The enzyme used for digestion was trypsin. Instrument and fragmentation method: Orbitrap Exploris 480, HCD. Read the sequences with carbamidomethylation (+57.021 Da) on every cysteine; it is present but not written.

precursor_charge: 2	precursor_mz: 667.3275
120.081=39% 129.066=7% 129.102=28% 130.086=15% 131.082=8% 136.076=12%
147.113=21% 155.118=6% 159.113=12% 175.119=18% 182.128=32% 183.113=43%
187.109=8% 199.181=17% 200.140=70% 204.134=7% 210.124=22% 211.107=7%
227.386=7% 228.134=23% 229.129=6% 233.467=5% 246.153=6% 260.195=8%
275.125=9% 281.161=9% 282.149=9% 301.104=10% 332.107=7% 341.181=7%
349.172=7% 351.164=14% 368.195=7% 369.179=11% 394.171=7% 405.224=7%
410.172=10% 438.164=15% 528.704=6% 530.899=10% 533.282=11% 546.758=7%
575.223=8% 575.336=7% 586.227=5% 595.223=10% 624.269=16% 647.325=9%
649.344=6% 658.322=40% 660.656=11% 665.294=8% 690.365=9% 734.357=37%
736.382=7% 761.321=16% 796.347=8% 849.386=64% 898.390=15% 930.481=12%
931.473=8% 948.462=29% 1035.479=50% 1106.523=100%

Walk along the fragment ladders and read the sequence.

Precursor m/z 667.3275, charge 2+, neutral mass 1332.640 Da.

y-ion series, C-terminus onward, starting at 19.018 (water plus a proton):
y1 175.119: +156.101 = R
y2 246.153: +71.034 = A
y4 533.282: +287.129 = a gap, perhaps M + R, or T + W
y5 647.325: +114.043 = N
y6 734.357: +87.032 = S
y7 849.386: +115.029 = D
y8 948.462: +99.076 = V
y9 1035.479: +87.017 = S
y10 1106.523: +71.044 = A
Taking the last y ion from MH+ leaves 227.12 = a gap, perhaps A + R, or L/I + N, or Q + V

These steps get as far as <227.12>ASVDSN<287.129>AR, leaving the gaps open.

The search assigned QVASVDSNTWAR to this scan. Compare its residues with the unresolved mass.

227.12: QV, 227.127 by calculation
287.129: TW, 287.127 by calculation
The whole peptide comes to 1332.642 Da, against 1332.640 measured.

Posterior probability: 99%
Marked peaks:
* 159.11 = int SV-28
* 175.12 = y1
* 187.11 = int SV
* 200.14 = a2
* 210.12 = b2-18
* 211.11 = b2-17
* 228.13 = b2
* 229.13 = y2-17
* 246.15 = y2
* 281.16 = b3-18
* 282.15 = b3-17
* 368.20 = b4-18
* 369.18 = b4-17
* 533.28 = y4
* 647.33 = y5
* 658.32 = precursor-18(2+)
* 734.36 = y6
* 849.39 = y7
* 948.46 = y8
* 1035.48 = y9
* 1106.52 = y10